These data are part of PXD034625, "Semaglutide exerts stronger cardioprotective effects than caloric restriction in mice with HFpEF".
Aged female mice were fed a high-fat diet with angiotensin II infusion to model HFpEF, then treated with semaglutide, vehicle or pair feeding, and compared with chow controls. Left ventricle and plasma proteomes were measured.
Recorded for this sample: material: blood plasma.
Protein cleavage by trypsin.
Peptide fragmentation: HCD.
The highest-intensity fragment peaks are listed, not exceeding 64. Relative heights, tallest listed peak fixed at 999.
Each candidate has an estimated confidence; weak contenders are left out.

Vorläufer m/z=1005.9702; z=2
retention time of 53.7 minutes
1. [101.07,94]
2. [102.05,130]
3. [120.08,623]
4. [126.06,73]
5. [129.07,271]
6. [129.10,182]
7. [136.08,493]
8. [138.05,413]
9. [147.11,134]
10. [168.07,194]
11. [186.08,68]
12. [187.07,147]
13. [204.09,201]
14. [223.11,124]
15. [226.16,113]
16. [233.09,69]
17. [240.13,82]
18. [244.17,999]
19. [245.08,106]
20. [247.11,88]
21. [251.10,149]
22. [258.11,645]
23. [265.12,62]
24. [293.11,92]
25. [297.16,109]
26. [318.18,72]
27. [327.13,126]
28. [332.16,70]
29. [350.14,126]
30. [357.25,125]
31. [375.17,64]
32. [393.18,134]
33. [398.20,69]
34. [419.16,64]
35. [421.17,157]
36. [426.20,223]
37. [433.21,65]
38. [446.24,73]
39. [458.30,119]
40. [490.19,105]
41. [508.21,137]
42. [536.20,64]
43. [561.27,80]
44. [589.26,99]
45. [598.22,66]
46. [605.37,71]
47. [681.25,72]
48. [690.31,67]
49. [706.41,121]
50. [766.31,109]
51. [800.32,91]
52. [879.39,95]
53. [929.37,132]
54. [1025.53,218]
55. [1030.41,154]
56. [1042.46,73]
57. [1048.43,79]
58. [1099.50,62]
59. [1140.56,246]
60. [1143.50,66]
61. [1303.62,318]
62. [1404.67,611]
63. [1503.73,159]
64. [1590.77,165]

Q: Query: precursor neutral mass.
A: The neutral mass is 2009.926 Da, from (m/z − 1.00728) × 2.

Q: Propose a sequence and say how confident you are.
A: AGEYSVTYDGFN[+0.9840]TFTIPK (95%)

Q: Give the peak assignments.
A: 101.07 is a2 | 102.05 is imm(E) | 120.08 is imm(F) | 129.07 is b2 | 129.10 is y1-18 | 136.08 is imm(Y) | 147.11 is y1 | 187.07 is GE internal | 223.11 is YS-28 internal | 226.16 is y2-18 | 233.09 is YS-18 internal | 244.17 is y2 | 247.11 is TY-18 internal | 251.10 is YS internal | 258.11 is b3 | 265.12 is TY internal | 293.11 is EY internal | 350.14 is GEY internal | 357.25 is y3 | 393.18 is a4 | 421.17 is b4 | 458.30 is y4 | 490.19 is b5-18 | 508.21 is b5 | 589.26 is b6-18 | 605.37 is y5 | 690.31 is b7-18 | 706.41 is y6 | 1025.53 is y9 | 1140.56 is y10 | 1303.62 is y11 | 1404.67 is y12 | 1503.73 is y13 | 1590.77 is y14

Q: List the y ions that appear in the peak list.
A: y1, y2, y3, y4, y5, y6, y9, y10, y11, y12, y13 and y14.

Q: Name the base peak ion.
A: m/z 244.17 is assigned as y2, that is, the last 2 residues (PK), charge 1+.